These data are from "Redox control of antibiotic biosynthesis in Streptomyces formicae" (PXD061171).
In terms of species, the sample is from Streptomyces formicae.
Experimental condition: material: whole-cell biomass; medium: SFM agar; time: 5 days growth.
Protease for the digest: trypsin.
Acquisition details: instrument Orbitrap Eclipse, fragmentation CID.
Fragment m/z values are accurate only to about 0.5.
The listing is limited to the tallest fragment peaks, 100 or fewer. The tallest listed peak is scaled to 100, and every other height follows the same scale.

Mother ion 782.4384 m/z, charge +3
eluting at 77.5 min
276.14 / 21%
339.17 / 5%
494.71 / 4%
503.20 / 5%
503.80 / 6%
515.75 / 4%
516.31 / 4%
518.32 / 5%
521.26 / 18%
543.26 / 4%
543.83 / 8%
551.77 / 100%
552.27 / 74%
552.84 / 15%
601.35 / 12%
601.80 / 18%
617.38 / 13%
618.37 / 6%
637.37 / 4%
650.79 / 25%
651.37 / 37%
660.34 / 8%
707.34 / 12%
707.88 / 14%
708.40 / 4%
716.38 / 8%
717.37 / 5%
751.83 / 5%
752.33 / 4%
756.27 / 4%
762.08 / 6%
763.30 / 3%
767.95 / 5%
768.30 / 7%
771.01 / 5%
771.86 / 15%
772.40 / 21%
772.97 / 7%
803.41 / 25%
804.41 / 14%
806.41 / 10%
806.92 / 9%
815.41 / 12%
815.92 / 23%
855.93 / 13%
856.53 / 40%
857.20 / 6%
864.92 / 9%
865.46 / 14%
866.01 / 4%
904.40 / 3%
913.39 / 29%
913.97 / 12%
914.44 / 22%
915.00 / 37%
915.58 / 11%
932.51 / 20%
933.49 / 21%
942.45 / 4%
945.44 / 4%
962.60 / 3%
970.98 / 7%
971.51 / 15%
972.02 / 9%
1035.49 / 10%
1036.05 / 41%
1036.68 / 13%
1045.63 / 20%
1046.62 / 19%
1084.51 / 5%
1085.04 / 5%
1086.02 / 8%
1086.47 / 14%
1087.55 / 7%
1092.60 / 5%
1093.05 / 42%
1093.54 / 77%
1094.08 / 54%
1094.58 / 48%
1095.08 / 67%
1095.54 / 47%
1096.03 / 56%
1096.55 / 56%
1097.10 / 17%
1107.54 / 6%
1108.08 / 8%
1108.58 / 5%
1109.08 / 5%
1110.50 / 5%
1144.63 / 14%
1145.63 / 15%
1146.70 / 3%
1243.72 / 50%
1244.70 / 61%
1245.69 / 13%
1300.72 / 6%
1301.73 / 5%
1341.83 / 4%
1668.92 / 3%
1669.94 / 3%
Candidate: (tmtpro)-TDRPVNDVVIESVVIETR
Confidence in the match: very high, 99%
Calculated monoisotopic mass: 2344.2923 Da
Bond coverage: 13 of 17
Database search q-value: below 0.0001
Protein: Peptidyl-prolyl cis-trans isomerase (KY5_4089, A0A291QC88)
Species: Streptomyces formicae
Precursor neutral mass: 2344.293 Da
Annotated peaks:
* 276.14 = y2
* 339.17 = b3(2+)
* 503.20 = b2-H2O
* 518.32 = y4
* 521.26 = b2
* 551.77 = b7(2+)
* 601.80 = b8(2+)
* 617.38 = y5
* 618.37 = y5 13C
* 650.79 = b9(2+)
* 660.34 = b3-NH3
* 707.88 = b10(2+)
* 716.38 = y6
* 717.37 = y6 13C
* 772.40 = b11(2+)
* 803.41 = y7
* 804.41 = y7 13C
* 806.41 = b12-H2O(2+)
* 815.92 = b12(2+)
* 855.93 = b13-H2O(2+)
* 865.46 = b13(2+)
* 913.39 = y16(2+)
* 915.00 = b14(2+)
* 932.51 = y8
* 971.51 = b15(2+)
* 1036.05 = b16(2+)
* 1045.63 = y9
* 1084.51 = b7-H2O
* 1086.47 = b17(2+)
* 1144.63 = y10
* 1243.72 = y11
* 1300.72 = b9
* 1301.73 = b9 13C
* 1668.92 = y15
* 1669.94 = y15 13C